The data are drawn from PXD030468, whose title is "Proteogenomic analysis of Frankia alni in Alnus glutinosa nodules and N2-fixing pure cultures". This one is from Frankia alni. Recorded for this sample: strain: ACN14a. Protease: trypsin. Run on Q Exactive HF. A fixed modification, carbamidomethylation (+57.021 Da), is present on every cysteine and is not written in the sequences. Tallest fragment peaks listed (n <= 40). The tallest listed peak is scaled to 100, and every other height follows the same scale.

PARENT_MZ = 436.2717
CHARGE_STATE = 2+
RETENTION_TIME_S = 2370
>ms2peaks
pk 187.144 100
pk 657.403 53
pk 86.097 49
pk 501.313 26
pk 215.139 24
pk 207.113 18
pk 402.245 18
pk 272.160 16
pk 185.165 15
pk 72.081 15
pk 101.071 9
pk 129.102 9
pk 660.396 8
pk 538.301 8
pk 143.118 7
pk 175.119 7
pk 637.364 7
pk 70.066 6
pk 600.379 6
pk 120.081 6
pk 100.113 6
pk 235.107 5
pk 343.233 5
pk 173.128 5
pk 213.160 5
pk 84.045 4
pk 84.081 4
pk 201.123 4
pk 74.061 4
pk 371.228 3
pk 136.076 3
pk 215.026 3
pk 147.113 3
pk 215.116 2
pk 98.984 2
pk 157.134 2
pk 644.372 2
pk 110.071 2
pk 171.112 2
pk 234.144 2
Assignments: 175.119 = y1 +R, 402.245 = y4 +GLG, 501.313 = y5 +V, 600.379 = y6 +V, 657.403 = y7 +G, 215.139 = b2 +TL, 272.160 = b3 +G, 371.228 = b4 +V, 215.116 = y2-NH3, 74.061 = a1, 187.144 = a2, 343.233 = a4, 143.118 = LG-CO internal, 171.112 = LG internal, 72.081 = immonium V, 86.097 = immonium L/I
Assignment: TLGVVGLGR
Probability correct: 0.99
Modified residues: none
Precursor error: +0.2 ppm
Intensity explained: 71%
Cleavages seen: 5 of 8
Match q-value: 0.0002
Protein match: D-3-phosphoglycerate dehydrogenase (serA, Q0RDI9)
Position in protein: 141-149